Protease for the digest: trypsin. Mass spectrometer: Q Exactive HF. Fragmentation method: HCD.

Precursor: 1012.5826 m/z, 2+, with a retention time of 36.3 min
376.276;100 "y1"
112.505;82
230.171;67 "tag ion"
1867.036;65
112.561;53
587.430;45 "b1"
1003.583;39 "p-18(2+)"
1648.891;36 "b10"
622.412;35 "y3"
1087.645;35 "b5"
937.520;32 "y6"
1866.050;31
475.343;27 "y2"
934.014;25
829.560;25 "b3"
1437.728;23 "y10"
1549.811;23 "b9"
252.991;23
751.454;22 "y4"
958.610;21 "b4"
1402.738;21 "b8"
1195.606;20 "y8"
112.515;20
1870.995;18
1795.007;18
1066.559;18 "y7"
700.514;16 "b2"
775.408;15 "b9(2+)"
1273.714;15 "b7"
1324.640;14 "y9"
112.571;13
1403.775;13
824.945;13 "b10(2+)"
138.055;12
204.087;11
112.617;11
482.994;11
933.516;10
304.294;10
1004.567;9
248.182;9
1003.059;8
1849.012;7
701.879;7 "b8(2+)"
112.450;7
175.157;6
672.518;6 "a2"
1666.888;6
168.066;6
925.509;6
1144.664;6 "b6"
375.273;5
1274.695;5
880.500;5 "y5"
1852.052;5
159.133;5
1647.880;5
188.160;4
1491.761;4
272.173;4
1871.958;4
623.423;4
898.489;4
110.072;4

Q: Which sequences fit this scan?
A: [+229.1629]-K[+229.1629]LEEEGEEFVK[+229.1629]
Estimated confidence: high

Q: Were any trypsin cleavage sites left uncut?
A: Number missed: 1, directly after K1.